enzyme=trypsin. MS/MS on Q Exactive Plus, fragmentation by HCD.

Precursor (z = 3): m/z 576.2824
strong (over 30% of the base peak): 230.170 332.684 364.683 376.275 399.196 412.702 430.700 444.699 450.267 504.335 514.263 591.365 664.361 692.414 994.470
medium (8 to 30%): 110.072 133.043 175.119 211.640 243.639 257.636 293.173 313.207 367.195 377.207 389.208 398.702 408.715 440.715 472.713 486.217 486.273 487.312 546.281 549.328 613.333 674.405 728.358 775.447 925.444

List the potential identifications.
[TMT6plex]-M[Oxidation]HVDC[Carbamidomethyl]M[Oxidation]TSQK[TMT6plex], 99%

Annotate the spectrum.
[(110.072, "imm H"), (133.043, "imm C(cam)"), (230.170, "whole tag"), (257.636, "b2(2+)"), (364.683, "b4(2+)"), (376.275, "y1"), (377.207, "b1"), (444.699, "b5(2+)"), (450.267, "b2-CH4SO"), (486.273, "a2"), (487.312, "y2-NH3"), (504.335, "y2"), (514.263, "b2"), (591.365, "y3"), (613.333, "b3"), (664.361, "b4-CH4SO"), (674.405, "y4-H2O"), (692.414, "y4"), (728.358, "b4"), (775.447, "y5-CH4SO")]

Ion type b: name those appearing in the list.
b1, b2, b3, b4 and b5.

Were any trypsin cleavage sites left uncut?
Zero missed sites.

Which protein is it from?
Multifunctional protein CAD (CAD, A0A8V0Y085), residues 1551 to 1560.

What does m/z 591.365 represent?
m/z 591.365 = y3; the last 3 residues (SQK), charge 1+.